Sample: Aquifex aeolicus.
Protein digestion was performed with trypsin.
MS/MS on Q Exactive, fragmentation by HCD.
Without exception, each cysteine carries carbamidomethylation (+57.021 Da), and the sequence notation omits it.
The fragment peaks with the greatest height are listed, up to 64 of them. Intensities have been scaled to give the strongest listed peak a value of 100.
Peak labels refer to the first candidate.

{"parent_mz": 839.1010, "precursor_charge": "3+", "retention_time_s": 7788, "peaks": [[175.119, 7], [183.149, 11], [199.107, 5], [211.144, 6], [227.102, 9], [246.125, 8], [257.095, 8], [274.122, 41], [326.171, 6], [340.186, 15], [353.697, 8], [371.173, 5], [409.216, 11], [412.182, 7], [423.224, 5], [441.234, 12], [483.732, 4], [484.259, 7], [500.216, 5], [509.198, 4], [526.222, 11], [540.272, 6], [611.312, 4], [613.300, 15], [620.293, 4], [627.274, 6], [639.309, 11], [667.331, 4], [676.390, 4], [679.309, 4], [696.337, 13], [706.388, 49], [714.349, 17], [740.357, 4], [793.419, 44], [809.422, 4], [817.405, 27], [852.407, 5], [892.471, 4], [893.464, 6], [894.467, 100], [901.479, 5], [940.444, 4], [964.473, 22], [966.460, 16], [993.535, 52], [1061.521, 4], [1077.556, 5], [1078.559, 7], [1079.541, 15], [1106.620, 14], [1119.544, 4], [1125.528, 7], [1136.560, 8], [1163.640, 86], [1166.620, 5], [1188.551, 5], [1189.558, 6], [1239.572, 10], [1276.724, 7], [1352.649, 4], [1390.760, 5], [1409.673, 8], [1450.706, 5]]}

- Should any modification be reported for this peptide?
  No, none to report.

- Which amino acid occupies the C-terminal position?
  The residue is arginine (R).

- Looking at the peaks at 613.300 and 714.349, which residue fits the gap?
  The residue mass of threonine (T) is 101.048, which matches the gap of 101.049.

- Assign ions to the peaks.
  175.12: y1, 409.22: y3, 706.39: y6, 353.70: y6++, 793.42: y7, 894.47: y8, 993.54: y9, 1106.62: y10, 1163.64: y11, 1276.72: y12, 1390.76: y13, 901.48: y17++, 274.12: b2, 371.17: b3, 484.26: b4, 613.30: b5, 714.35: b6, 940.44: b8, 1125.53: b10, 1239.57: b11, 1352.65: b12, 1409.67: b13, 892.47: y17-H2O++, 696.34: b6-H2O, 246.13: a2, 183.15: internal PI-CO, 199.11: internal TP, 211.14: internal PI, 227.10: internal PE, 340.19: internal PIE, 412.18: internal PEGQ, 441.23: internal PIET, 500.22: internal CPIE, 526.22: internal PEGQN, 639.31: internal PEGQNI, 667.33: internal PIETPE

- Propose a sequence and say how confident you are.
  ICPIETPEGQNIGLVTSPTVYAR 99%

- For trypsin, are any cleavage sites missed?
  None were missed.